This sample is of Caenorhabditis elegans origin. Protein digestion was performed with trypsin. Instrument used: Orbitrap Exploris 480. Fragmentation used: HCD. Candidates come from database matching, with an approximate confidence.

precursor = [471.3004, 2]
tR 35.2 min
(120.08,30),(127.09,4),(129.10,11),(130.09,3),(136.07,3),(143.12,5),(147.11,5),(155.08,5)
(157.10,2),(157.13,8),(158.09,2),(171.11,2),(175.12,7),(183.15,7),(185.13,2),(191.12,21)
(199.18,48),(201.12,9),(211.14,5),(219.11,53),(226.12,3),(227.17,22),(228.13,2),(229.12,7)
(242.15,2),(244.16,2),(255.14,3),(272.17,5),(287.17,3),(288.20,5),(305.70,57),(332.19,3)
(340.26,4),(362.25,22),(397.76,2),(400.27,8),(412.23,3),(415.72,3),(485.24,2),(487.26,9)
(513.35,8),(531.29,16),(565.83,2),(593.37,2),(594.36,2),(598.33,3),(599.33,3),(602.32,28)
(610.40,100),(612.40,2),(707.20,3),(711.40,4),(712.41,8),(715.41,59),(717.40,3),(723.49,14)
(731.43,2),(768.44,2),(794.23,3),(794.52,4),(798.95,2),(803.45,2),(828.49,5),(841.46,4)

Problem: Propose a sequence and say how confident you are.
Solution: FALPIKPR (confidence 0.99)

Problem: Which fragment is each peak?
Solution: 120.08 immonium F | 157.13 internal AL-CO | 158.09 y1-NH3 | 175.12 y1 | 183.15 internal LP-CO | 185.13 internal AL | 191.12 a2 | 211.14 internal LP | 219.11 b2 | 255.14 y2-NH3 | 272.17 y2 | 305.70 y5++ | 332.19 b3 | 362.25 y6++ | 397.76 y7++ | 400.27 y3 | 513.35 y4 | 593.37 y5-NH3 | 610.40 y5 | 723.49 y6 | 794.52 y7

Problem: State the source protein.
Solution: RNAi-Induced Longevity (ril-1, O17694), residues 82 to 89.

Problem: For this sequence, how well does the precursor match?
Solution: Theoretical m/z = 471.3002, thus error = +0.5 ppm.